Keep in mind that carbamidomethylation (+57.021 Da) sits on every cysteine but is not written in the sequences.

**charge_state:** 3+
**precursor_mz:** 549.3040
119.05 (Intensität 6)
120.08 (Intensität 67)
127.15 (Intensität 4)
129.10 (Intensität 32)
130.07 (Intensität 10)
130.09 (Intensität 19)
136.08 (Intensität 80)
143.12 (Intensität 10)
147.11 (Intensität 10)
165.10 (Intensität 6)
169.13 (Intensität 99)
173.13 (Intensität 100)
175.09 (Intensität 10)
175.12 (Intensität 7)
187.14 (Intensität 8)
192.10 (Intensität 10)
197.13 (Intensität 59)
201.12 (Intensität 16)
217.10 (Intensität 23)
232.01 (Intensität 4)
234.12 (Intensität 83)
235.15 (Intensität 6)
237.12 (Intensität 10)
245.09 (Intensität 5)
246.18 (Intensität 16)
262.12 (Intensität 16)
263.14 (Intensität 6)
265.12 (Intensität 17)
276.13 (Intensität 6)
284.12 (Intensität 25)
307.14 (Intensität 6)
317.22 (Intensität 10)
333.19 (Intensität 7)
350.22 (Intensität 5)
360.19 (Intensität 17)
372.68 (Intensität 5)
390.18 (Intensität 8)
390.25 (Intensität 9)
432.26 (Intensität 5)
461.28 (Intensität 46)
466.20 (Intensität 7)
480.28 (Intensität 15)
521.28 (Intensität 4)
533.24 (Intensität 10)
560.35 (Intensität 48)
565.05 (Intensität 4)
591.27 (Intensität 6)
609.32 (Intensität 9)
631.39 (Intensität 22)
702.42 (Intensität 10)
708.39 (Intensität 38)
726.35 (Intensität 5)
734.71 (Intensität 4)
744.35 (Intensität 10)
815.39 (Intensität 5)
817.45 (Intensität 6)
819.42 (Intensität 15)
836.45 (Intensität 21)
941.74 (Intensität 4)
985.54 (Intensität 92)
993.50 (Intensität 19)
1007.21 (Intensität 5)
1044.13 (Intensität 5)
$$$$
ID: SLPVYTPADAAVASRK
Assignment confidence: firm, 99%
Mods: none
Molecular formula: C73H120N20O23
Mass error: +4.0 ppm
Cleavages seen: 9 of 15
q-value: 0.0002
Taxon: Verticillium dahliae
Identified fragments:
y1-H2O	129.10
y1-NH3	130.09
imm. Y	136.08
y1	147.11
a2	173.13
b2	201.12
internal PAD	284.12
internal PVY	360.19
y3	390.25
y4	461.28
y5	560.35
y6	631.39
y7	702.42
y8	817.45
y10	985.54

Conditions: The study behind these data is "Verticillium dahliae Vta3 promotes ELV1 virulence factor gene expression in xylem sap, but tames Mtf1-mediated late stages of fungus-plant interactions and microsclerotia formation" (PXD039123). Derived from Verticillium dahliae JR2. The study examines how the transcription factor Vta3 of the tomato wilt fungus Verticillium dahliae controls virulence genes and the regulator Mtf1. For proteomics, GFP-Trap pull-downs from the wild type, a free-GFP strain and a Vta3-GFP strain tested whether Mtf1 co-purifies with Vta3. Mycelium grown 5 days in potato dextrose medium; protein extraction, GFP-Trap agarose pull-down, chloroform-methanol extraction, trypsin digest with RapiGest, StageTip cleanup; nanoLC-MS/MS on Q Exactive HF (HCD), MaxQuant/Perseus label-free analysis. The sample: strain: JR2; material: mycelium; medium: potato dextrose medium; time: 5 days growth; extract: GFP-Trap pull-down eluate. The digesting enzyme was trypsin. Instrument: Q Exactive HF. Charge deconvolution was applied to those fragments whose charge was readable.